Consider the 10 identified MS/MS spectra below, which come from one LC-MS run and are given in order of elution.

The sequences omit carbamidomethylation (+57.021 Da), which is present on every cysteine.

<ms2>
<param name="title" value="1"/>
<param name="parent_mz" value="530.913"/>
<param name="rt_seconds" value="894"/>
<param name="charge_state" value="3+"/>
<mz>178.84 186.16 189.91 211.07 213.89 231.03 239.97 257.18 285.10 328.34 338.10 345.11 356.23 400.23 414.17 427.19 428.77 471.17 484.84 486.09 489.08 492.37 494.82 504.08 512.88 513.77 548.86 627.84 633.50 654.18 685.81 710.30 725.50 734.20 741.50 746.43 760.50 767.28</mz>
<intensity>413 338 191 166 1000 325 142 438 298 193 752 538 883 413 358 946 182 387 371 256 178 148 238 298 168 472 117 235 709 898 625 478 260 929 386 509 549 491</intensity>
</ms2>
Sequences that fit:
1. AAAAAAGGGM(ox)TATSSDHK	90%
PTMs: oxidation on M10 | Backbone bonds with an ion: 4 of 17 | Precursor neutral mass: 1589.717 Da
Labelled peaks: a3 186.16, b4 285.10, b5 356.23, b6 427.19, b16^2 or y14^2 654.18, y17^2 760.50

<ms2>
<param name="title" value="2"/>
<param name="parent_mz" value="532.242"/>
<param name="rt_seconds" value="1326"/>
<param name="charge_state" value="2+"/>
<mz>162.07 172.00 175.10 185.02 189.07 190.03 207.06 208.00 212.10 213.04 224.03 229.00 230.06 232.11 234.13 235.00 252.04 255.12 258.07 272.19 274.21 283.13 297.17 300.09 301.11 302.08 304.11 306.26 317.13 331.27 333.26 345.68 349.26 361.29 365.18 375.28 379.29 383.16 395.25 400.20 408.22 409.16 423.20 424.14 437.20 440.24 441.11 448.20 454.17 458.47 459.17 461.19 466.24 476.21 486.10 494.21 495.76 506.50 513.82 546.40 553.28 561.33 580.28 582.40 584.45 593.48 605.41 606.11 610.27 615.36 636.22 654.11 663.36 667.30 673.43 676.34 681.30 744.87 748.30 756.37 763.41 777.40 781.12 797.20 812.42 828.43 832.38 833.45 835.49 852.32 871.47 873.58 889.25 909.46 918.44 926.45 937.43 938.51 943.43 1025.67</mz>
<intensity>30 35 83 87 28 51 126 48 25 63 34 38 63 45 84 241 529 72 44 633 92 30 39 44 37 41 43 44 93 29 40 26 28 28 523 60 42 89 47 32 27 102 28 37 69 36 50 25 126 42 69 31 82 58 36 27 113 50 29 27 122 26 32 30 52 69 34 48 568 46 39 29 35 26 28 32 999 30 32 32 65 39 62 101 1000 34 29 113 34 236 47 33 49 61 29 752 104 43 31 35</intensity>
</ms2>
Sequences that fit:
1. HNMAGSAYGR	99%
PTMs: none | Backbone bonds with an ion: 9 of 9 | Precursor neutral mass: 1062.469 Da
Labelled peaks: y1 175.10, a2 224.03, y2 232.11, b2-H2O 234.13, b2-NH3 235.00, b2 252.04, b3-H2O 365.18, b3 383.16, y3 395.25, b4-NH3 437.20, y4-H2O 448.20, b4 454.17, y4 466.24, b5-NH3 494.21, y5 553.28, b6-H2O 580.28, y6 610.27, y7-H2O 663.36, y7 681.30, y8 812.42, b8 832.38, y9 926.45

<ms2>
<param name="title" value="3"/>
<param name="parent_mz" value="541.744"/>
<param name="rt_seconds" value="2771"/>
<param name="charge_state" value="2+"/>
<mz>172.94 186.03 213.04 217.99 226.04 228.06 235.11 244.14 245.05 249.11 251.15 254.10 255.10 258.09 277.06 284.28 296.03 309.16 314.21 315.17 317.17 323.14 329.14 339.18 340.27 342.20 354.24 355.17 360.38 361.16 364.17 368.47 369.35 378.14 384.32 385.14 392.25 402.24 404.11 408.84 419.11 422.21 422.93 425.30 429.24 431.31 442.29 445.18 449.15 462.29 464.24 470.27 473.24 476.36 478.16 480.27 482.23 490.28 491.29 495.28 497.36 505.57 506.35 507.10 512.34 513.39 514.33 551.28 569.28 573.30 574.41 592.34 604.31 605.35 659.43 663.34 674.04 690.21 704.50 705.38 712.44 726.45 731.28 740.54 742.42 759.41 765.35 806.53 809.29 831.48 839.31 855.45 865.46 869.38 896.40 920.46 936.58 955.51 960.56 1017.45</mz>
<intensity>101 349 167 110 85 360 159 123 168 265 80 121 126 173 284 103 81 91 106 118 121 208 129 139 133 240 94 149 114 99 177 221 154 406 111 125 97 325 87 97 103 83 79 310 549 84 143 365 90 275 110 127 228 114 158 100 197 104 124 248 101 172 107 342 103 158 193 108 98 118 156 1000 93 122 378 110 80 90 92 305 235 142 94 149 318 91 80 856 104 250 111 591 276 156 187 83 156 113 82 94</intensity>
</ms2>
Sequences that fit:
1. CGCIYGGAPK	99%
PTMs: only the fixed ones | Backbone bonds with an ion: 6 of 9 | Precursor neutral mass: 1081.473 Da
Labelled peaks: b2 217.99, y2 244.14, y3 315.17, y4-H2O 354.24, b3 378.14, y5 429.24, b4-H2O 473.24, b4 491.29, y6 592.34, y7 705.38, b8 839.31, y8 865.46

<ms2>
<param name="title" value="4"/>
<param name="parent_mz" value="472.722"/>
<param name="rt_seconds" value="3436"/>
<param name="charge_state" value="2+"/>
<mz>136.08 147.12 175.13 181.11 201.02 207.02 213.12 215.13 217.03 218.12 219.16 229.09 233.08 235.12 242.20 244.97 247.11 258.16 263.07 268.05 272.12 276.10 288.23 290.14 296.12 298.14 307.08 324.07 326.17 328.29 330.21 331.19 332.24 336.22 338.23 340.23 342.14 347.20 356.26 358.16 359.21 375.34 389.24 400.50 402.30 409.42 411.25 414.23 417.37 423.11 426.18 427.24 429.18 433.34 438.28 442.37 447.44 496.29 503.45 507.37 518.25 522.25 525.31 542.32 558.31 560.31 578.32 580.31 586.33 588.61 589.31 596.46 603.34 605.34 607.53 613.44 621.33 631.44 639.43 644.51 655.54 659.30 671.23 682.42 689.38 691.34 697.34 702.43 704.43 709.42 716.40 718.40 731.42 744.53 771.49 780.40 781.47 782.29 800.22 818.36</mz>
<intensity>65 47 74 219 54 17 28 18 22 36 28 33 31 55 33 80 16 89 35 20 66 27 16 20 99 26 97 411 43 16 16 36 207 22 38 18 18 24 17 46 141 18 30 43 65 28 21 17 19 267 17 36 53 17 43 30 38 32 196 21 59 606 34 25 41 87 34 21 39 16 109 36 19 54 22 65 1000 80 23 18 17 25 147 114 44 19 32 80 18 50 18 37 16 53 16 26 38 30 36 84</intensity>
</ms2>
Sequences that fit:
1. YCVYSPR	99%
PTMs: only the fixed ones | Backbone bonds with an ion: 5 of 6 | Precursor neutral mass: 943.429 Da
Labelled peaks: y1 175.13, y2 272.12, a2 296.12, b2-NH3 307.08, b2 324.07, y3 359.21, b3 423.11, y4 522.25, y5 621.33

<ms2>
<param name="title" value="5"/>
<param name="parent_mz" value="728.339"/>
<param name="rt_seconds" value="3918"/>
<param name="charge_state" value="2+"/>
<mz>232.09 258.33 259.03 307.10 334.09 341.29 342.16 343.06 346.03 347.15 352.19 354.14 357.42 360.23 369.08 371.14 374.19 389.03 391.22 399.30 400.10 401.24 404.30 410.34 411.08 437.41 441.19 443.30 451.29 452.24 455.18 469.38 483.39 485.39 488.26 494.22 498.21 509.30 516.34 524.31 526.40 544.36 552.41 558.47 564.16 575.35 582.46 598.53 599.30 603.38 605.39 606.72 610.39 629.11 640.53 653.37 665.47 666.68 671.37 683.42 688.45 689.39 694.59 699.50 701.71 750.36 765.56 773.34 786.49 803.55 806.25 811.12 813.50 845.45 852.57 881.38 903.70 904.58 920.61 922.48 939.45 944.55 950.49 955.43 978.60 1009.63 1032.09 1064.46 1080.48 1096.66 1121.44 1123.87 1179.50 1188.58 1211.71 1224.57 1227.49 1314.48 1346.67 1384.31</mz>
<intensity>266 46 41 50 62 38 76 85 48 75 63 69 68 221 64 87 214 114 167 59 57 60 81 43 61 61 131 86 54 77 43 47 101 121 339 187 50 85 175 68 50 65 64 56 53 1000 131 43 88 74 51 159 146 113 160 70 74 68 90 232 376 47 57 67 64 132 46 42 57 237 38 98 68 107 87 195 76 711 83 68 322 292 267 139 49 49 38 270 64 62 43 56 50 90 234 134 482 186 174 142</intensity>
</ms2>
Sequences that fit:
1. EVYCTDLSQQGR	99%
PTMs: only the fixed ones | Backbone bonds with an ion: 9 of 11 | Precursor neutral mass: 1454.663 Da
Labelled peaks: y2 232.09, y3-H2O 342.16, y3 360.23, b3-H2O 374.19, y4 488.26, b4 552.41, y5 575.35, b5 653.37, y6-NH3 671.37, y6 688.45, y6+i 689.39, b6-H2O 750.36, y7-NH3 786.49, y7 803.55, b7 881.38, y8 904.58, b8-H2O 950.49, y9 1064.46, b9 1096.66, b10 1224.57, y10 1227.49

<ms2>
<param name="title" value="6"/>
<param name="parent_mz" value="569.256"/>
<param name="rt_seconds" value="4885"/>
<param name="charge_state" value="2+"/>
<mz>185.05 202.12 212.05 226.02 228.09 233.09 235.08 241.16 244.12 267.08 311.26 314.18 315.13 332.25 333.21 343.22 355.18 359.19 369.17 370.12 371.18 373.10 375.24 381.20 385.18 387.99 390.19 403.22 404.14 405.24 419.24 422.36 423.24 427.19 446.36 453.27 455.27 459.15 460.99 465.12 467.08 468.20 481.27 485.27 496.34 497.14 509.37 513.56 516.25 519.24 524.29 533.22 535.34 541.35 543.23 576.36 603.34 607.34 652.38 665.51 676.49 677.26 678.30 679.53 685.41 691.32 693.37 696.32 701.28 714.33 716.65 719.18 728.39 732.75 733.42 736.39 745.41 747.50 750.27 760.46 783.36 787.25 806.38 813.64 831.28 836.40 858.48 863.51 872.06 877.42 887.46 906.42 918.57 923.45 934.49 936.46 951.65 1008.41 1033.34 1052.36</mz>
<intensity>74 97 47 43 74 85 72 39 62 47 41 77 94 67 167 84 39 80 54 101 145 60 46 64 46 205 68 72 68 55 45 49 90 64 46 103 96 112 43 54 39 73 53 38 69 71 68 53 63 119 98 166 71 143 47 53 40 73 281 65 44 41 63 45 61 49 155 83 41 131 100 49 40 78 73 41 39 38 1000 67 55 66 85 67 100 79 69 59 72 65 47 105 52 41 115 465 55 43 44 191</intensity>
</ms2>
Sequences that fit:
1. NSWGSSWGEK	99%
PTMs: none | Backbone bonds with an ion: 5 of 9 | Precursor neutral mass: 1136.497 Da
Labelled peaks: b2-NH3 185.05, b2 202.12, y3-H2O 315.13, y3 333.21, b3-H2O 370.12, b3-NH3 371.18, b4-H2O 427.19, y4 519.24, y6 693.37, y7 750.27, b7-H2O 787.25, y8 936.46

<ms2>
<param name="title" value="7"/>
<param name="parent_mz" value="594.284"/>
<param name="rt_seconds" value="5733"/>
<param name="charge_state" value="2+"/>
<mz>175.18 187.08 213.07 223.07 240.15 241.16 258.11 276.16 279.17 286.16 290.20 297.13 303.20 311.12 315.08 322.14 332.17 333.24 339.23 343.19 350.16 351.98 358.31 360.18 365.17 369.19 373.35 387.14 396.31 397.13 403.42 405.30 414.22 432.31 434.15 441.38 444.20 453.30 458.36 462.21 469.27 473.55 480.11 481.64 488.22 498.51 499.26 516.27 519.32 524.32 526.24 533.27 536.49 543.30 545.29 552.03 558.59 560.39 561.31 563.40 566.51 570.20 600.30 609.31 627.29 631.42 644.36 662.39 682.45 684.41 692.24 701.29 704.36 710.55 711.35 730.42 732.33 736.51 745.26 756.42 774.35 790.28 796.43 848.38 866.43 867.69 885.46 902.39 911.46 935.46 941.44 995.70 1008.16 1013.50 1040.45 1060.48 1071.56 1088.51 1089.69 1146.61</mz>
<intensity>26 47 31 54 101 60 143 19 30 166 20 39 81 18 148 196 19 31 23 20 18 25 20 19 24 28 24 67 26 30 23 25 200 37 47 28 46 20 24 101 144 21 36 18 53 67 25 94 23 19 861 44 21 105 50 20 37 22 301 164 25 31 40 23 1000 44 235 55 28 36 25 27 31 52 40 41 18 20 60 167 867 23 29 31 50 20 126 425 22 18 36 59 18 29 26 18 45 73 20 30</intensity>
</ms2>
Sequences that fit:
1. VGEQFTGM(ox)FR	99%
PTMs: oxidation on M8 | Backbone bonds with an ion: 9 of 9 | Precursor neutral mass: 1186.553 Da
Labelled peaks: y1 175.18, a3 258.11, b3 286.16, y2 322.14, b4-NH3 397.13, b4 414.22, y3 469.27, y8^2 516.27, y4 526.24, a5 533.27, b5-H2O 543.30, b5 561.31, y5-H2O 609.31, y5 627.29, b6-H2O 644.36, b6 662.39, b7-H2O 701.29, y6-H2O 756.42, y6 774.35, b8-H2O 848.38, b8 866.43, y7-NH3 885.46, y7 902.39, y9-NH3 1071.56, y9 1088.51, y9+i 1089.69

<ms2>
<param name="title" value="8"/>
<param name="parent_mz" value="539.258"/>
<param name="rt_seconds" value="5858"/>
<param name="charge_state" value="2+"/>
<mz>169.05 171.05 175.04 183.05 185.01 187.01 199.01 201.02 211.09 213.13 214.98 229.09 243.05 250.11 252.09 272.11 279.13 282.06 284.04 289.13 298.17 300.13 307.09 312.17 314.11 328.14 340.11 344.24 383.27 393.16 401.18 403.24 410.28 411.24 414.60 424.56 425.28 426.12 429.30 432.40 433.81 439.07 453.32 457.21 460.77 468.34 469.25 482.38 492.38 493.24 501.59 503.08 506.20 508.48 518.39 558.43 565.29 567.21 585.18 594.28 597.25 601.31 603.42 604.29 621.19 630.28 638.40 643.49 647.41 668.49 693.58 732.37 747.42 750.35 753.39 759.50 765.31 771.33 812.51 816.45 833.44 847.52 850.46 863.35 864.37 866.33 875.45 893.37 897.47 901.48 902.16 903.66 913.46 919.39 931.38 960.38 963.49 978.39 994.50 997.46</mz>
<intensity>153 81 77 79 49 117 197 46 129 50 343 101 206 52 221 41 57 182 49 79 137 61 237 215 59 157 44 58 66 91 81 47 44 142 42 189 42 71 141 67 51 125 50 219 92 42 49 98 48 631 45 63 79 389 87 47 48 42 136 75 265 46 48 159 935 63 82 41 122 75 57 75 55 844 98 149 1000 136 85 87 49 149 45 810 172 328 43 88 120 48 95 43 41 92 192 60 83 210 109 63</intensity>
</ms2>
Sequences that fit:
1. VDLEQWCK	99%
PTMs: only the fixed ones | Backbone bonds with an ion: 7 of 7 | Precursor neutral mass: 1076.501 Da
Labelled peaks: a2 187.01, b2 214.98, y2-H2O 289.13, a3 300.13, y2 307.09, b3 328.14, b4 457.21, y3 493.24, b5-H2O 567.21, b5 585.18, y4 621.19, y5-H2O 732.37, y5 750.35, b6-H2O 753.39, b6 771.33, y6 863.35, y6+i 864.37, b7 931.38, y7-H2O 960.38, y7 978.39

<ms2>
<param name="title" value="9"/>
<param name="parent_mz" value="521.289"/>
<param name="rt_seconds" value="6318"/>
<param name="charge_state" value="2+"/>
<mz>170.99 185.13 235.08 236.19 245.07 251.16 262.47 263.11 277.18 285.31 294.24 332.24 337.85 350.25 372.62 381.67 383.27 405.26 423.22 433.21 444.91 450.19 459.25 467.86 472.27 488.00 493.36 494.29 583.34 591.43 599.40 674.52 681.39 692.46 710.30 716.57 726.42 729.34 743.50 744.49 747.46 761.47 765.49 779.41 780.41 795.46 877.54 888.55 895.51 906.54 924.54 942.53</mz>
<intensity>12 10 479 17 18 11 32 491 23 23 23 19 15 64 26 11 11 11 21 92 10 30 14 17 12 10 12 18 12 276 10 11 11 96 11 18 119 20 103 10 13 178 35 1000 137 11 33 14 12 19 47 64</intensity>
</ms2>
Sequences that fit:
1. VYSTPSLFK	99%
PTMs: none | Backbone bonds with an ion: 5 of 8 | Precursor neutral mass: 1040.563 Da
Labelled peaks: a2 235.08, b2 263.11, y2-NH3 277.18, y2 294.24, b3 350.25, a4 423.22, b4-H2O 433.21, y5 591.43, y6 692.46, y7-H2O 761.47, y7 779.41, y7+i 780.41, b8-H2O 877.54, y8-H2O 924.54, y8 942.53

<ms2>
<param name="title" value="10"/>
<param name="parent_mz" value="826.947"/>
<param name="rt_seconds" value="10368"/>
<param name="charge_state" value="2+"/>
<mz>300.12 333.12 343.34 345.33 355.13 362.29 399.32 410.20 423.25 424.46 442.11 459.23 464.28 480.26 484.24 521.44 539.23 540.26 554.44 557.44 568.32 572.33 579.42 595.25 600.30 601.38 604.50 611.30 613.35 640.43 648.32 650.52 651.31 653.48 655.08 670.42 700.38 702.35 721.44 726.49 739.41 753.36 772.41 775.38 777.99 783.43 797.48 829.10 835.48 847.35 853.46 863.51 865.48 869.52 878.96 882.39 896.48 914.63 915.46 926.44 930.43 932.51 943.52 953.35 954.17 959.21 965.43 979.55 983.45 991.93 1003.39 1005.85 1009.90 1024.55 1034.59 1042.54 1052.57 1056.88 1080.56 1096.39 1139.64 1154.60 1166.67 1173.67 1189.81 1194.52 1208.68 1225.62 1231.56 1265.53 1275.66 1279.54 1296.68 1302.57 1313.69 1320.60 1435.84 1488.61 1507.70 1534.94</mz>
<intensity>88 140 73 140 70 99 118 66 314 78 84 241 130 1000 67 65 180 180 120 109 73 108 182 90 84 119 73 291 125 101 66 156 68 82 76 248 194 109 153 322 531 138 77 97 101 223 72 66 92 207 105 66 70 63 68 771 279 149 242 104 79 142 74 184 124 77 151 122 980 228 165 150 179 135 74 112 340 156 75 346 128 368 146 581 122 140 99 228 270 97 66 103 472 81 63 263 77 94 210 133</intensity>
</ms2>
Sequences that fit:
1. DASDVLVTMAAVGYLK	90%
PTMs: none | Backbone bonds with an ion: 7 of 15 | Precursor neutral mass: 1651.879 Da
Labelled peaks: y3 423.25, y4 480.26, y5 579.42, b6 601.38, y6 650.52, b7 700.38, y7 721.44, b8-H2O 783.43, y8-NH3 835.48, b9 932.51, b10 1003.39, y10-H2O 1034.59, y10 1052.57, b12 1173.67

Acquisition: Taxonomy: Leishmania donovani. Sample conditions: strain: HU3; material: promastigote cells; time: mid-logarithmic growth phase; medium: RPMI with 10% fetal bovine serum and hemin. The sample was digested using trypsin. Instrument of acquisition: LTQ Orbitrap Velos. Fragments were measured at unit resolution, so match them within 0.5 m/z.